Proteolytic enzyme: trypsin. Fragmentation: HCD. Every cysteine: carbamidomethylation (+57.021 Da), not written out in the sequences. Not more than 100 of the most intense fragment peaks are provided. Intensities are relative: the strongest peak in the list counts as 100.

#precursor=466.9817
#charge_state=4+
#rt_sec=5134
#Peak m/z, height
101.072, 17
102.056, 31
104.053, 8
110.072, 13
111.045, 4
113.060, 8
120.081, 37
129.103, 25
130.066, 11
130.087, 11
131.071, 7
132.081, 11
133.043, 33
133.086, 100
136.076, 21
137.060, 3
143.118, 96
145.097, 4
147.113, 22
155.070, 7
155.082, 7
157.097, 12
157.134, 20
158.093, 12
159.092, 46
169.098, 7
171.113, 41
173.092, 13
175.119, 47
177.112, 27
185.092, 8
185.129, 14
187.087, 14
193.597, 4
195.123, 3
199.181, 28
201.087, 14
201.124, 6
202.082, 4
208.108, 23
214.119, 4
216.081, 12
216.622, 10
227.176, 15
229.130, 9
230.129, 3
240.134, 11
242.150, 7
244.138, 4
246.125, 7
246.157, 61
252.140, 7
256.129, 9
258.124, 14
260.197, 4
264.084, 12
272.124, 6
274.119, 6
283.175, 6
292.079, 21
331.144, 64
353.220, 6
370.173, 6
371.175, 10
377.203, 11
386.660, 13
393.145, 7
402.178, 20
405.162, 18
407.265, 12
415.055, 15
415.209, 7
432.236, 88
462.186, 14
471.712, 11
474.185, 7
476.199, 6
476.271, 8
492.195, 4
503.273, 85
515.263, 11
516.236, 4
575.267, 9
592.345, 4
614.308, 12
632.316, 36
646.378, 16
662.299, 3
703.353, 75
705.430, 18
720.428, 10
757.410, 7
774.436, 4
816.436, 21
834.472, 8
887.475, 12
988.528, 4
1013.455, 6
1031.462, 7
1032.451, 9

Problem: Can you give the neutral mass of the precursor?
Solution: 1863.898 Da, the result of (m/z minus 1.00728) times 4.

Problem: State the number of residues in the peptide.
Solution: 17 residues.

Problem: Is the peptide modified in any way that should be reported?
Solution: No modifications to list.

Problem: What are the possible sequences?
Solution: AVCMLSNTTAIAEAWAR (near certain)

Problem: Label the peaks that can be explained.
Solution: 175.119 -> y1, 246.157 -> y2, 432.236 -> y3, 216.622 -> y3^2, 503.273 -> y4, 252.140 -> y4^2, 632.316 -> y5, 703.353 -> y6, 816.436 -> y7, 887.475 -> y8, 988.528 -> y9, 171.113 -> b2, 331.144 -> b3, 462.186 -> b4, 575.267 -> b5, 662.299 -> b6, 158.093 -> y1-17, 229.130 -> y2-17, 415.209 -> y3-17, 208.108 -> y3-17^2, 614.308 -> y5-18, 1031.462 -> b10-18, 1032.451 -> b10-17, 143.118 -> a2, 145.097 -> int(TA-28), 155.082 -> int(TA-18), 157.134 -> int(AI-28), 173.092 -> int(TA), 185.129 -> int(AI), 201.087 -> int(AE), 201.124 -> int(LS), 202.082 -> int(SN), 230.129 -> int(AW-28), 258.124 -> int(AW), 264.084 -> int(CM-28), 272.124 -> int(AEA), 292.079 -> int(CM), 405.162 -> int(CML), 492.195 -> int(CMLS), 102.056 -> immonium E, 104.053 -> immonium M, 133.043 -> immonium C(cam), 159.092 -> immonium W

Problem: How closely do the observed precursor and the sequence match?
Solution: The calculated m/z comes out at 466.9816, for an error of +0.3 ppm.

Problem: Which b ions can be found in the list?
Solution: b2, b3, b4, b5 and b6.

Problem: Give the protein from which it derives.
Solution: Tubulin alpha-1A chain (TUBA1A, Q71U36), residues 374 to 390; the same sequence is also encoded elsewhere (other genes: 6).

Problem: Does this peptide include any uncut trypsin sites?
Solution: Missed sites: 0.